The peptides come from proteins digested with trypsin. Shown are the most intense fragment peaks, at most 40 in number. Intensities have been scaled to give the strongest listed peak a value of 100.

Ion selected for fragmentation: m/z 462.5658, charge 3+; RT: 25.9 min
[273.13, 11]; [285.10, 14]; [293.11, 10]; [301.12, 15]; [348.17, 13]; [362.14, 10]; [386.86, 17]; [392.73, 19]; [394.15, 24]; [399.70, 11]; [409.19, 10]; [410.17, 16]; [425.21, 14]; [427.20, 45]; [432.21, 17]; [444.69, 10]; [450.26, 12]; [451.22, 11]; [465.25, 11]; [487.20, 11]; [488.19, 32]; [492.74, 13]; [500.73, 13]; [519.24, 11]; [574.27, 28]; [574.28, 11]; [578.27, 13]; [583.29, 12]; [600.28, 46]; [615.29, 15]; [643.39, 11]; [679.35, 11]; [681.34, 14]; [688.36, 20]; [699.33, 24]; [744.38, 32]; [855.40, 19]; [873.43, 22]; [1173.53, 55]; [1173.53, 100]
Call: LVHYEGLFHDR
Confidence: 99%
Modifications: none; Molecular formula: C64H92N18O17; Error: -9.5 ppm; Matched intensity: 45%; Observed mass: 1384.676 Da
Labelled peaks:
427.20  y3+
574.27  y4+
744.38  y6+
873.43  y7+
1173.53  y9+
699.33  b6+
409.19  y3-H2O+
410.17  y3-NH3+
855.40  y7-H2O+
578.27  y9-H2O++
681.34  b6-H2O+
273.13  int HY-CO
293.11  int YE
301.12  int HY